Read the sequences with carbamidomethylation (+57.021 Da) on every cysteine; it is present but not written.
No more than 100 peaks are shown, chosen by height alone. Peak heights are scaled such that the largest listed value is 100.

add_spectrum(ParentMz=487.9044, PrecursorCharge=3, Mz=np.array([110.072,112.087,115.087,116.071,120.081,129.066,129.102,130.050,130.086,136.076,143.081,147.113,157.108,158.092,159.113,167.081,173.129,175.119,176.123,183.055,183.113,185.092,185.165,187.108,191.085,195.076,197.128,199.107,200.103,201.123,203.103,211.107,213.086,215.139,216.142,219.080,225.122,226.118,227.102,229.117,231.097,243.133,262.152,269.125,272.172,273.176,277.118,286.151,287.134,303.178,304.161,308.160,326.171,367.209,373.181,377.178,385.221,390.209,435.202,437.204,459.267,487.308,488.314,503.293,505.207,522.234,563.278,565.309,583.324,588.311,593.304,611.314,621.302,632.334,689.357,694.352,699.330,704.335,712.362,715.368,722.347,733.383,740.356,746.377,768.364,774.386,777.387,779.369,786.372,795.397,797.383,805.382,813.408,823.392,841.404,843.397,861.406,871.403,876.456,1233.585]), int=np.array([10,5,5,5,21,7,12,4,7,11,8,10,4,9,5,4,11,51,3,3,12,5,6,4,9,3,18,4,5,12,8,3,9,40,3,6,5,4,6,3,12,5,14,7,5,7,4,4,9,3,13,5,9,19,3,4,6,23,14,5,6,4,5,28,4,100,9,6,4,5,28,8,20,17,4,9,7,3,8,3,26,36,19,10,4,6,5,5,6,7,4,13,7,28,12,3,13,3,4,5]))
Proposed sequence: EVRPEETVSMER [confident, 99%]
PTMs: none | Formula: C59H100N18O23S | Theoretical neutral mass: 1460.6929 Da | Bond coverage: 9 of 11 | Measured neutral mass: 1460.691 Da | Order not shown by the fragments: E1-V2, P4-E5
Peak annotations: [(175.119, "y1"), (304.161, "y2"), (435.202, "y3"), (522.234, "y4"), (621.302, "y5"), (722.347, "y6"), (1233.585, "y10"), (229.117, "b2"), (385.221, "b3"), (611.314, "b5"), (740.356, "b6"), (841.404, "b7"), (157.108, "y1-H2O"), (158.092, "y1-NH3"), (286.151, "y2-H2O"), (287.134, "y2-NH3"), (505.207, "y4-NH3"), (704.335, "y6-H2O"), (211.107, "b2-H2O"), (367.209, "b3-H2O"), (593.304, "b5-H2O"), (823.392, "b7-H2O"), (201.123, "a2"), (712.362, "a6"), (813.408, "a7"), (112.087, "R-NH3 immonium"), (176.123, "y1 13C")]

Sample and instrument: The study covers Spodoptera frugiperda and Trichoplusia ni. Sample details: strain: Sf21; material: cells; extract: tryptic peptides, high pH reversed-phase prefractionated; method: MaxQuant Andromeda peak list, HCD FTMS. Proteins were subjected to digestion with trypsin. Processing: isotope clusters collapsed and converted to charge 1; other peaks left as measured.